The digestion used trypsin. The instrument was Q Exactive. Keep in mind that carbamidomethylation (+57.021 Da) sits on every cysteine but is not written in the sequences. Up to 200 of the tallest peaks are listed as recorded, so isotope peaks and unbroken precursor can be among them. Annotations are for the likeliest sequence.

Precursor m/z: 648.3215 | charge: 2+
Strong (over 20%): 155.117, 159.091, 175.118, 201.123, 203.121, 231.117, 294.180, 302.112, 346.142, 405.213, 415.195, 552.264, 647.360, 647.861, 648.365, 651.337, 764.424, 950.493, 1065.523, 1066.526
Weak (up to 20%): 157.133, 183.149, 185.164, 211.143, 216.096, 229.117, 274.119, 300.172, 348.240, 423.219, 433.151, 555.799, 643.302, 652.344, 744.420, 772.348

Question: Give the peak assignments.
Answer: 294.180 (y(2)); 423.219 (y(3)); 552.264 (y(4)); 651.337 (y(5)); 764.424 (y(6)); 950.493 (y(7)); 1065.523 (y(8)); 231.117 (b(2)); 346.142 (b(3)); 405.213 (y(3)-H2O); 203.121 (a(2)); 201.123 (int. VE-CO); 229.117 (int. VE); 274.119 (int. DW-CO); 300.172 (int. WL); 302.112 (int. DW); 415.195 (int. DWL); 433.151 (int. MDW); 159.091 (imm(W)); 652.344 (y(5) 13C); 1066.526 (y(8) 13C)

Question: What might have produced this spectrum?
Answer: VMDWLVEEFK [99%]

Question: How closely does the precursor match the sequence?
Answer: With a calculated m/z of 648.3207, the error comes to +1.3 ppm.

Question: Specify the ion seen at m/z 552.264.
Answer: The peak at m/z 552.264 comes from y(4), that is, the last 4 residues (EEFK), charge 1+.

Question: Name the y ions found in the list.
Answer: y2, y3, y4, y5, y6, y7 and y8.

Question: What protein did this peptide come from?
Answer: Chaperone protein DnaK (dnaK, D8PE01, Nitrospira defluvii), residues 231 to 240.